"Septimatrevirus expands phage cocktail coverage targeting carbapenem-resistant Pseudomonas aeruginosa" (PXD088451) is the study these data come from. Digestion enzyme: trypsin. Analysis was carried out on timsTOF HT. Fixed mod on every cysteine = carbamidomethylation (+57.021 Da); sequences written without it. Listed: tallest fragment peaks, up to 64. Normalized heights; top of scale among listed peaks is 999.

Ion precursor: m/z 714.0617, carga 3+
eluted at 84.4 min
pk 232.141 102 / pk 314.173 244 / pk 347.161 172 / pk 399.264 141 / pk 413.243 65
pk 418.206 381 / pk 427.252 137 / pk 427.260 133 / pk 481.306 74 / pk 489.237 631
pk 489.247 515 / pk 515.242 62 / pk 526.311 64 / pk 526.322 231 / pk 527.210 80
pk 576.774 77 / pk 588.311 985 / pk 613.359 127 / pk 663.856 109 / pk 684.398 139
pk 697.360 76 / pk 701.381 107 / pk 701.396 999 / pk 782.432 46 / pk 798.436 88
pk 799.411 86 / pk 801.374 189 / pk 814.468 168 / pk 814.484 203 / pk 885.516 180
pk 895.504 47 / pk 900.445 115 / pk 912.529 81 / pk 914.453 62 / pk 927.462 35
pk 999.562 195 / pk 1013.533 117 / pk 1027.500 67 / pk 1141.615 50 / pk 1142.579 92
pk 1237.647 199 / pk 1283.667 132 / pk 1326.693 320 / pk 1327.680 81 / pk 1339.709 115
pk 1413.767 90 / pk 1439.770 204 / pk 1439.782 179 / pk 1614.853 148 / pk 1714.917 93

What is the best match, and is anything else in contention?
LAEIVSGLQETNALLVAAN(+0.98)GR
Confidence in the match: very high
Not ruled out: none close

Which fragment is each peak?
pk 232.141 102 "y2" / pk 314.173 244 "b3" / pk 347.161 172 "unknown" / pk 399.264 141 "a4" / pk 413.243 65 "int. AEIV"
pk 418.206 381 "y4" / pk 427.252 137 "b4" / pk 427.260 133 "unknown" / pk 481.306 74 "unknown" / pk 489.237 631 "y5"
pk 489.247 515 "unknown" / pk 515.242 62 "unknown" / pk 526.311 64 "unknown" / pk 526.322 231 "b5" / pk 527.210 80 "unknown"
pk 576.774 77 "unknown" / pk 588.311 985 "y6" / pk 613.359 127 "b6" / pk 663.856 109 "unknown" / pk 684.398 139 "unknown"
pk 697.360 76 "unknown" / pk 701.381 107 "unknown" / pk 701.396 999 "y7" / pk 782.432 46 "unknown" / pk 798.436 88 "unknown"
pk 799.411 86 "y16-NH3++" / pk 801.374 189 "unknown" / pk 814.468 168 "unknown" / pk 814.484 203 "y8" / pk 885.516 180 "y9"
pk 895.504 47 "unknown" / pk 900.445 115 "unknown" / pk 912.529 81 "unknown" / pk 914.453 62 "unknown" / pk 927.462 35 "unknown"
pk 999.562 195 "y10" / pk 1013.533 117 "unknown" / pk 1027.500 67 "unknown" / pk 1141.615 50 "b11" / pk 1142.579 92 "unknown"
pk 1237.647 199 "b12-H2O" / pk 1283.667 132 "unknown" / pk 1326.693 320 "b13" / pk 1327.680 81 "unknown" / pk 1339.709 115 "y13-H2O"
pk 1413.767 90 "unknown" / pk 1439.770 204 "b14" / pk 1439.782 179 "unknown" / pk 1614.853 148 "y16" / pk 1714.917 93 "unknown"

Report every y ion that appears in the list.
y2, y4, y5, y6, y7, y8, y9, y10 and y16.